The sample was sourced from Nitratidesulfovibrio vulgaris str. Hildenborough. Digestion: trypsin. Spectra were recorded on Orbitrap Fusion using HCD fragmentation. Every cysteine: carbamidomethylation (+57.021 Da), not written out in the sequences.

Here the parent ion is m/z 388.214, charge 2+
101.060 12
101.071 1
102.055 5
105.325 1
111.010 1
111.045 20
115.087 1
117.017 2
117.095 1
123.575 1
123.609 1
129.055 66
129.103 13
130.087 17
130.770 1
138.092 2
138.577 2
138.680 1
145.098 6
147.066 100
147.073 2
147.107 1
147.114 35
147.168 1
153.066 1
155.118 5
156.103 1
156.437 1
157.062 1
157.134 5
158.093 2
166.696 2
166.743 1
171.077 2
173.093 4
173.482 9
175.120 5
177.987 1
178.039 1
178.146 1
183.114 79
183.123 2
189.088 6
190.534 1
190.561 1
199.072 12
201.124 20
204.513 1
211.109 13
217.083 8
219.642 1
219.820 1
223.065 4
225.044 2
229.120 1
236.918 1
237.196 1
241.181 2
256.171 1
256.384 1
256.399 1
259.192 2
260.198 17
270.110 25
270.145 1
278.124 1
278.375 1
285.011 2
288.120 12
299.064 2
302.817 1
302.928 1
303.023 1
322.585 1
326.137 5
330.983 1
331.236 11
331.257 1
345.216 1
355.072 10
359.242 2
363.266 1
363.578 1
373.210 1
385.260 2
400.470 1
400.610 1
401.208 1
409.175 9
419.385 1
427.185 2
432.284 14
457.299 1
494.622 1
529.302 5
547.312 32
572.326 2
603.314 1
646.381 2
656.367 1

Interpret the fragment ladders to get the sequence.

Taking the precursor at m/z 388.214 with its charge of 2+, we get a neutral mass of 774.413 Da.

Starting from water plus a proton (19.018), the y series reads from the C-terminus:
y1 147.114: +128.096 = K
y2 260.198: +113.084 = L/I
y3 331.236: +71.038 = A
y4 432.284: +101.048 = T
y5 547.312: +115.028 = D
y6 646.381: +99.069 = V
Gap from the last y ion to MH+: 129.04 = E

The match is EVDTAIK (calculated mass 774.412 Da). Note that the steps do not separate L from I.

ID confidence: high, 99%
Assignments: {"147.11": "y1", "260.20": "y2", "331.24": "y3", "432.28": "y4", "547.31": "y5", "646.38": "y6", "229.12": "b2", "129.10": "y1-18", "130.09": "y1-17", "529.30": "y5-18", "211.11": "b2-18", "326.14": "b3-18", "427.19": "b4-18", "102.06": "a1", "201.12": "a2", "270.11": "DTA-18 internal", "288.12": "DTA internal", "401.21": "DTAI internal"}